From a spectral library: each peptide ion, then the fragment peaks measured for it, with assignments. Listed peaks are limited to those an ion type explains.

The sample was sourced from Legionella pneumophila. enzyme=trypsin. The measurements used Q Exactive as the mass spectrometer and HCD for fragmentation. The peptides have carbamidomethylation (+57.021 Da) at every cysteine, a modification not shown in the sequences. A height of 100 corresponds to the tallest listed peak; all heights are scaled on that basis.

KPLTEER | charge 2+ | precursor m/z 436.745
101.1078;5 <a1>
112.0872;1 <immonium R-NH3>
158.0923;1 <y1-NH3>
175.1190;12 <y1>
183.1493;11 <internal PL-CO>
208.1446;2 <b2-H2O>
209.1288;3 <b2-NH3>
211.1441;5 <internal PL>
226.1550;6 <b2>
304.1615;15 <y2>
312.1917;1 <internal PLT>
321.2285;5 <b3-H2O>
339.2389;2 <b3>
363.6924;3 <y6-H2O²⁺>
372.6979;20 <y6²⁺>
427.7403;9 <parent-H2O²⁺>
428.2307;10 <parent-NH3²⁺>
433.2042;3 <y3>
441.2353;1 <internal PLTE>
534.2520;27 <y4>
569.3297;2 <b5>
629.3262;2 <y5-H2O>
647.3362;31 <y5>
726.3790;3 <y6-H2O>
727.3605;3 <y6-NH3>
744.3891;100 <y6>
Confidence: 99%

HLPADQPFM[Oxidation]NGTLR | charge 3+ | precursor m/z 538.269
101.0714;31 <immonium Q>
110.0717;55 <immonium H>
120.0810;27 <immonium F>
175.1192;24 <y1>
223.1555;46 <a2>
251.1503;98 <b2>
284.1244;19 <internal PAD>
412.1827;22 <internal PADQ>
419.2399;26 <b4>
446.2735;20 <y4>
476.2396;20 <y8²⁺>
534.2671;37 <b5>
560.3153;59 <y5>
643.3531;51 <y6-CH4SO>
662.3266;100 <b6>
707.3512;63 <y6>
854.4195;26 <y7>
887.4736;42 <y8-CH4SO>
951.4729;27 <y8>
Confidence: 99%

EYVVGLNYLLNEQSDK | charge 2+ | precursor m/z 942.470
101.0715;7 <immonium Q>
129.1024;7 <y1-H2O>
136.0759;14 <immonium Y>
147.1130;8 <y1>
171.1493;9 <internal VV-CO>
199.1442;7 <internal VV>
256.1655;4 <internal VVG>
262.1399;4 <y2>
265.1183;39 <a2>
275.1029;14 <b2-H2O>
278.1135;4 <internal NY>
285.1553;4 <internal GLN>
293.1132;100 <b2>
349.1717;9 <y3>
374.1710;30 <b3-H2O>
384.2242;8 <internal VGLN>
392.1817;44 <b3>
477.2303;8 <y4>
530.2611;14 <b5-H2O>
548.2715;4 <b5>
606.2747;12 <y5>
720.3163;36 <y6>
833.4001;38 <y7>
946.4846;33 <y8>
1109.5487;26 <y9>
1206.5608;3 <y10-NH3>
1223.5908;34 <y10>
1336.6715;9 <y11>
1376.6732;6 <y12-NH3>
1393.6971;51 <y12>
1492.7654;23 <y13>
Confidence: 90%

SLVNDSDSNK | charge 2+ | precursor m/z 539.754
129.1026;12 <y1-H2O>
130.0865;2 <y1-NH3>
147.1129;6 <y1>
173.1286;100 <a2>
201.1235;53 <b2>
203.0661;1 <internal DS>
214.1185;7 <internal VN>
230.0771;2 <internal ND>
261.1558;5 <y2>
300.1918;2 <b3>
329.1460;1 <internal VND>
348.1882;9 <y3>
439.6962;1 <y8²⁺>
463.2151;4 <y4>
550.2477;11 <y5>
665.2742;14 <y6>
761.3067;1 <y7-H2O>
762.2906;7 <y7-NH3>
779.3173;41 <y7>
860.3755;1 <y8-H2O>
861.3614;2 <y8-NH3>
878.3859;36 <y8>
Confidence: 99%

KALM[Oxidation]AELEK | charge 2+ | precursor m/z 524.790
101.1078;7 <a1>
102.0554;12 <immonium E>
129.1024;100 <y1-H2O>
130.0864;29 <y1-NH3>
147.1128;42 <y1>
182.1289;4 <b2-H2O>
183.1128;10 <b2-NH3>
200.1395;9 <b2>
258.1448;12 <y2-H2O>
276.1553;11 <y2>
389.2390;10 <y3>
396.2607;4 <b4-CH4SO>
492.7903;23 <parent-CH4SO²⁺>
516.2762;10 <parent-NH3²⁺>
518.2829;5 <y4>
589.3192;11 <y5>
660.3389;10 <b6>
672.3568;9 <y6-CH4SO>
709.4257;5 <b7-CH4SO>
736.3542;9 <y6>
773.4220;10 <b7>
785.4417;15 <y7-CH4SO>
838.4673;5 <b8-CH4SO>
849.4391;22 <y7>
856.4802;20 <y8-CH4SO>
902.4665;12 <b8>
920.4798;22 <y8>
Confidence: 99%